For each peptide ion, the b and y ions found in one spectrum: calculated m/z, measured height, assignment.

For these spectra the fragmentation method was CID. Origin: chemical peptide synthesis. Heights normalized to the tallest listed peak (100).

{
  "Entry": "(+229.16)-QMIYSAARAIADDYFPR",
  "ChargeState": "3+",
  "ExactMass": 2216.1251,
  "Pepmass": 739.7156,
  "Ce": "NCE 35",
  "mz_array": [272.172, 358.229, 419.240, 489.269, 575.816, 582.303, 602.353, 611.334, 647.831, 667.876, 683.349, 697.330, 703.395, 726.865, 760.908, 765.417, 808.397, 812.357, 818.422, 852.449, 864.939, 883.394, 899.953, 923.486, 930.459, 973.488, 994.523, 996.479, 1022.014, 1067.516],
  "intensity_array": [2, 4, 1, 5, 6, 52, 8, 3, 1, 4, 3, 25, 6, 2, 44, 4, 2, 3, 100, 2, 2, 6, 13, 3, 9, 13, 6, 4, 3, 5],
  "label": ["y2", "b1", "y3", "b2", "b8(2+)", "y4", "b3", "b9(2+)", "y11(2+)", "b10(2+)", "y12(2+)", "y5", "b11(2+)", "y13(2+)", "b12(2+)", "b4", "y14(2+)", "y6", "b13(2+)", "b5", "y15(2+)", "y7", "b14(2+)", "b6", "y16(2+)", "b15(2+)", "b7", "y8", "b16(2+)", "y9"]
}

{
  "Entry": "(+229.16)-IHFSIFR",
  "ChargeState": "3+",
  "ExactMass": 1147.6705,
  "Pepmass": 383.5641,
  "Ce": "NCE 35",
  "mz_array": [175.119, 218.139, 240.660, 261.655, 314.194, 322.187, 335.190, 343.254, 357.710, 403.719, 414.252, 435.271, 480.313, 487.787, 522.303, 627.382, 669.372],
  "intensity_array": [4, 2, 35, 1, 22, 15, 33, 19, 37, 2, 2, 36, 100, 2, 80, 2, 21],
  "label": ["y1", "y3(2+)", "b2(2+)", "y4(2+)", "b3(2+)", "y2", "y5(2+)", "b1", "b4(2+)", "y6(2+)", "b5(2+)", "y3", "b2", "b6(2+)", "y4", "b3", "y5"]
}

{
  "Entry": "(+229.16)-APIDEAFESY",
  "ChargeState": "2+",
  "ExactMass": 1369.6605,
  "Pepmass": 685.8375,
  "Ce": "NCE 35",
  "mz_array": [269.113, 301.207, 398.260, 511.344, 545.224, 616.261, 626.371, 745.304, 755.414, 826.451, 860.331, 973.519, 1070.468, 1102.562, 1189.594],
  "intensity_array": [45, 11, 16, 16, 21, 11, 8, 3, 21, 90, 11, 63, 8, 100, 5],
  "label": ["y2", "b1", "b2", "b3", "y4", "y5", "b4", "y6", "b5", "b6", "y7", "b7", "y9", "b8", "b9"]
}

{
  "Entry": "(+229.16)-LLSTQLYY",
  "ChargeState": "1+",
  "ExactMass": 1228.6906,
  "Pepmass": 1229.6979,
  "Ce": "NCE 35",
  "mz_array": [343.254, 456.338, 543.370, 586.287, 644.418, 772.477, 774.367, 885.561, 887.451, 1048.624],
  "intensity_array": [2, 22, 17, 3, 52, 68, 1, 100, 11, 69],
  "label": ["b1", "b2", "b3", "y4", "b4", "b5", "y6", "b6", "y7", "b7"]
}

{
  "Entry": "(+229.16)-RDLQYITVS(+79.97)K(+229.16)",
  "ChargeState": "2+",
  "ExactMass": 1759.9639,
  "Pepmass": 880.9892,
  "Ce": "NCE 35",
  "mz_array": [376.276, 386.271, 428.741, 501.298, 509.798, 510.272, 543.274, 560.322, 574.302, 609.856, 614.382, 630.844, 642.343, 688.357, 693.355, 742.441, 743.390, 856.474, 905.504, 1018.588, 1019.538, 1119.636, 1147.596, 1218.704, 1260.680, 1375.707, 1385.703],
  "intensity_array": [100, 24, 6, 75, 3, 4, 35, 7, 3, 93, 31, 10, 8, 8, 72, 51, 47, 31, 23, 82, 53, 20, 1, 71, 39, 12, 11],
  "label": ["y1", "b1", "y5(2+)", "b2", "b6(2+)", "y6(2+)", "y2", "b7(2+)", "y7(2+)", "b8(2+)", "b3", "y8(2+)", "y3", "y9(2+)", "b9(2+)", "b4", "y4", "y5", "b5", "b6", "y6", "b7", "y7", "b8", "y8", "y9", "b9"]
}

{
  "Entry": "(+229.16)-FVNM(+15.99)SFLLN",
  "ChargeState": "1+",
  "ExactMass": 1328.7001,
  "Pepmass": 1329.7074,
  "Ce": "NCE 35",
  "mz_array": [476.307, 590.350, 737.385, 824.417, 953.476, 971.486, 1084.570, 1197.654],
  "intensity_array": [4, 6, 4, 6, 3, 19, 49, 100],
  "label": ["b2", "b3", "b4", "b5", "y8", "b6", "b7", "b8"]
}

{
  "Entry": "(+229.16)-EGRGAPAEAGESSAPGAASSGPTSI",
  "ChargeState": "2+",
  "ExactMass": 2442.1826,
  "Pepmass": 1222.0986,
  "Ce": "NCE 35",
  "mz_array": [359.213, 417.234, 474.256, 561.288, 572.335, 629.357, 648.320, 671.333, 700.394, 714.849, 719.357, 750.368, 790.394, 797.447, 798.894, 827.405, 847.416, 862.924, 868.484, 898.442, 941.958, 944.468, 985.474, 997.526, 1013.985, 1014.485, 1015.505, 1042.996, 1062.511, 1068.564, 1102.537, 1113.035, 1125.585, 1156.551, 1189.570, 1254.628, 1318.612, 1341.660, 1375.634, 1428.692, 1446.671, 1499.729, 1575.713, 1653.803, 1724.840, 1743.803, 1795.877, 1882.909, 1969.941],
  "intensity_array": [2, 4, 4, 3, 7, 5, 12, 7, 19, 4, 4, 8, 2, 1, 3, 9, 3, 14, 9, 22, 10, 91, 13, 44, 13, 7, 17, 1, 6, 18, 6, 26, 27, 35, 24, 30, 2, 6, 5, 10, 9, 100, 2, 4, 12, 7, 13, 8, 2],
  "label": ["b1", "y4", "y5", "y6", "b3", "b4", "y7", "b12(2+)", "b5", "b13(2+)", "y8", "b14(2+)", "y9", "b6", "b15(2+)", "b16(2+)", "y10", "b17(2+)", "b7", "b18(2+)", "b19(2+)", "y11", "b20(2+)", "b8", "b21(2+)", "y23(2+)", "y12", "y24(2+)", "b22(2+)", "b9", "y13", "b23(2+)", "b10", "b24(2+)", "y14", "b11", "y15", "b12", "y16", "b13", "y17", "b14", "y18", "b16", "b17", "y20", "b18", "b19", "b20"]
}

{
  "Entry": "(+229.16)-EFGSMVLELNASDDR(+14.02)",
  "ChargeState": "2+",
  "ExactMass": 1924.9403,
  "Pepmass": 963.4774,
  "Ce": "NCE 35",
  "mz_array": [304.162, 359.213, 402.696, 467.217, 506.221, 523.759, 563.303, 573.293, 577.258, 638.814, 650.335, 682.330, 691.301, 710.840, 781.375, 784.375, 804.385, 880.444, 933.427, 993.528, 1046.511, 1122.570, 1145.580, 1235.654, 1276.620, 1349.697, 1363.652, 1420.674, 1507.766, 1567.742, 1622.793, 1737.820],
  "intensity_array": [29, 18, 2, 2, 22, 5, 12, 4, 9, 7, 28, 4, 22, 9, 58, 28, 65, 95, 100, 38, 49, 71, 38, 32, 19, 21, 11, 41, 10, 31, 62, 40],
  "label": ["y2", "b1", "y7(2+)", "y8(2+)", "y4", "y9(2+)", "b3", "y10(2+)", "y5", "y11(2+)", "b4", "y12(2+)", "y6", "y13(2+)", "b5", "y14(2+)", "y7", "b6", "y8", "b7", "y9", "b8", "y10", "b9", "y11", "b10", "y12", "y13", "b12", "y14", "b13", "b14"]
}

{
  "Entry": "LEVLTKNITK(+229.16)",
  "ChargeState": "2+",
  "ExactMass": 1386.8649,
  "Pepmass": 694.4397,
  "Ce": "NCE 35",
  "mz_array": [243.134, 342.202, 376.276, 399.740, 455.286, 456.282, 477.323, 523.842, 556.334, 573.376, 590.407, 637.898, 704.450, 798.472, 911.556, 933.593, 1012.604, 1046.677, 1145.745],
  "intensity_array": [6, 2, 65, 3, 3, 2, 12, 17, 6, 23, 8, 59, 100, 5, 5, 3, 17, 2, 6],
  "label": ["b2", "b3", "y1", "b7(2+)", "b4", "b8(2+)", "y2", "y7(2+)", "b5", "y8(2+)", "y3", "y9(2+)", "y4", "b7", "b8", "y6", "b9", "y7", "y8"]
}

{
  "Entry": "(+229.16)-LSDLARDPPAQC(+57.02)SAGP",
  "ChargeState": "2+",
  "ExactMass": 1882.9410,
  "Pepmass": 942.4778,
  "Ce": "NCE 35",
  "mz_array": [343.254, 430.286, 545.313, 658.397, 697.385, 729.434, 777.401, 787.340, 820.917, 856.435, 884.393, 885.536, 999.420, 1000.562, 1097.615, 1155.521, 1226.558, 1265.705, 1339.642, 1393.764, 1454.669, 1541.701],
  "intensity_array": [2, 2, 17, 3, 3, 3, 6, 4, 11, 26, 100, 47, 5, 91, 1, 3, 3, 3, 15, 3, 1, 4],
  "label": ["b1", "b2", "b3", "b4", "b11(2+)", "b5", "b12(2+)", "y8", "b13(2+)", "b14(2+)", "y9", "b6", "y10", "b7", "b8", "y11", "y12", "b10", "y13", "b11", "y14", "y15"]
}

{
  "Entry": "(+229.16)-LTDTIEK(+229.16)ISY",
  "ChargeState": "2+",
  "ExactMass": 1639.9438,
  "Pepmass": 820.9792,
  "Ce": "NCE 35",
  "mz_array": [343.254, 444.302, 541.818, 559.329, 599.332, 630.384, 660.377, 686.926, 730.442, 739.455, 773.461, 868.498, 902.503, 981.582, 1082.630, 1197.656, 1259.761, 1298.704],
  "intensity_array": [15, 9, 4, 95, 2, 93, 13, 100, 57, 66, 16, 17, 27, 10, 85, 12, 1, 28],
  "label": ["b1", "b2", "y7(2+)", "b3", "y8(2+)", "b7(2+)", "b4", "b8(2+)", "b9(2+)", "y4", "b5", "y5", "b6", "y6", "y7", "y8", "b7", "y9"]
}

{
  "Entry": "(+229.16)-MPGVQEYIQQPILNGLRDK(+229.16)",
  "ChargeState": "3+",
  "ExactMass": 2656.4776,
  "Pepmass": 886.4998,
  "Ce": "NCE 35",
  "mz_array": [361.211, 376.276, 409.258, 458.263, 466.280, 491.303, 515.285, 522.822, 579.364, 614.353, 627.890, 647.404, 691.919, 742.412, 755.949, 760.488, 812.491, 817.509, 871.455, 894.022, 931.552, 958.544, 1022.573, 1034.518, 1044.636, 1072.107, 1100.618, 1141.612, 1147.602, 1149.144, 1157.720, 1254.773, 1275.661, 1382.832, 1403.719, 1510.890, 1613.856, 1623.974],
  "intensity_array": [14, 16, 1, 2, 2, 3, 19, 2, 2, 5, 19, 2, 4, 6, 12, 3, 14, 5, 22, 8, 5, 7, 10, 11, 6, 4, 6, 27, 7, 100, 4, 18, 3, 3, 3, 3, 1, 1],
  "label": ["b1", "y1", "y5(2+)", "b2", "y6(2+)", "y2", "b3", "y7(2+)", "y8(2+)", "b4", "y9(2+)", "y3", "y10(2+)", "b5", "y11(2+)", "y4", "y12(2+)", "y5", "b6", "y13(2+)", "y6", "y14(2+)", "y15(2+)", "b7", "y7", "y16(2+)", "y17(2+)", "b18(2+)", "b8", "y18(2+)", "y8", "y9", "b9", "y10", "b10", "y11", "b12", "y12"]
}